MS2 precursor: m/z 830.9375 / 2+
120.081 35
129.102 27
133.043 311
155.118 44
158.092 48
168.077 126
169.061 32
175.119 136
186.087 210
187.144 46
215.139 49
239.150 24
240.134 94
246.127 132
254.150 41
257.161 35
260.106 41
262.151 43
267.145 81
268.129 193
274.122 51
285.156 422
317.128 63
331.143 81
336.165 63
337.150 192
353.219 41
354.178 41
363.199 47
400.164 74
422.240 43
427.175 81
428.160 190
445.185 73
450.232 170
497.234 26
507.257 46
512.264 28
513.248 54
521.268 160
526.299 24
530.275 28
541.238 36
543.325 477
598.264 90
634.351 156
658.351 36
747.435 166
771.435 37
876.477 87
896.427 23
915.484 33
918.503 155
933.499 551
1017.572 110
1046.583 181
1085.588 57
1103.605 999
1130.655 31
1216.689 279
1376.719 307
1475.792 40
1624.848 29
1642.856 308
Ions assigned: y1 (175.119), y2 (262.151), y3 (363.199), y4 (450.232), y5 (521.268), y6 (634.351), y7 (747.435), y8 (876.477), y9 (933.499), y10 (1046.583), y11 (1103.605), y12 (1216.689), y13 (1376.719), y14 (1475.792), b2 (186.087), b3 (285.156), b4 (445.185), y9-H2O (915.484), y11-H2O (1085.588), b2-H2O (168.077), b2-NH3 (169.061), b3-H2O (267.145), b3-NH3 (268.129), b4-H2O (427.175), b4-NH3 (428.160), b5-NH3 (541.238), b6-NH3 (598.264), b9-H2O (896.427), a2 (158.092), a3 (257.161), C[Carbamidomethyl]I-CO internal (246.127), VC[Carbamidomethyl] internal (260.106), C[Carbamidomethyl]I internal (274.122), GVC[Carbamidomethyl] internal (317.128), C[Carbamidomethyl]IG internal (331.143), C(cam) immonium (133.043)
Putative IDs:
- QGVC[Carbamidomethyl]IGLGEILASTSR - 99%
Modifications: carbamidomethylation on C4; Elemental formula: C69H121N21O24S; Error: -0.6 ppm; Backbone bonds with an ion: 14 of 15; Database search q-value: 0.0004; Precursor neutral mass: 1659.860 Da; Order not shown by the fragments: Q1-G2

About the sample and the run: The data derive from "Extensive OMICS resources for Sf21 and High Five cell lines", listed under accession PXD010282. Organisms in this study: Spodoptera frugiperda and Trichoplusia ni. Sample conditions: strain: Sf21; material: cells; extract: tryptic peptides, high pH reversed-phase prefractionated; method: MaxQuant Andromeda peak list, HCD FTMS. Proteolytic enzyme: trypsin. The peak lists were processed by MaxQuant, which moves fragments of known charge to their 1+ m/z.